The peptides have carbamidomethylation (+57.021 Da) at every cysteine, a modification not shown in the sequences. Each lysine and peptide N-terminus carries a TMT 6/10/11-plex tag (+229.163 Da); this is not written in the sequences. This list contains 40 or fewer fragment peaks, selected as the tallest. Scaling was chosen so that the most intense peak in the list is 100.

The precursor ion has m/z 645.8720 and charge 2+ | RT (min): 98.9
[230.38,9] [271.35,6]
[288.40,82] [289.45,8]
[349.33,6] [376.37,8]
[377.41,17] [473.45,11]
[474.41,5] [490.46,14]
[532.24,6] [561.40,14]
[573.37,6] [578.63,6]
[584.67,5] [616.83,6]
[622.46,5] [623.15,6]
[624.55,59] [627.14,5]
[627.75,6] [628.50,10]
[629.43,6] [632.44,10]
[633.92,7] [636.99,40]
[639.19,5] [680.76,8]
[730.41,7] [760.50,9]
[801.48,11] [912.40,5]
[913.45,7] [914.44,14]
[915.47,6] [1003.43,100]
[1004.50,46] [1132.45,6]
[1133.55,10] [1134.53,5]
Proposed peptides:
* FLAAQQDLR [99%]
PTMs: only the fixed ones
Elemental formula: C55[13C]4H96N15[15N]O16
Mass error: -0.0 ppm
Source protein: Cd155 (Pvr, Q91WP1)
Location: 96-104
Order not shown by the fragments: Q6-D7, L8-R9
Ions assigned: b7 1003.43 | y2 288.40 | b7 iso1 1004.50 | p-H2O++ 636.99 | b1 377.41 | y8 914.44 | b2 490.46 | b3 561.40 | y7 801.48 | b4 632.44 | b5 760.50 | y6 730.41 | y8 iso1 915.47 | a1 349.33 | y2-NH3 271.35

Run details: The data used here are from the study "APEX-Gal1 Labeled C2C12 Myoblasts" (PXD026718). The sample was sourced from Mus musculus. Enzyme: trypsin. Tandem mass spectra were obtained on Orbitrap Fusion by means of CID fragmentation. Expect fragment mass errors of up to 0.5 m/z.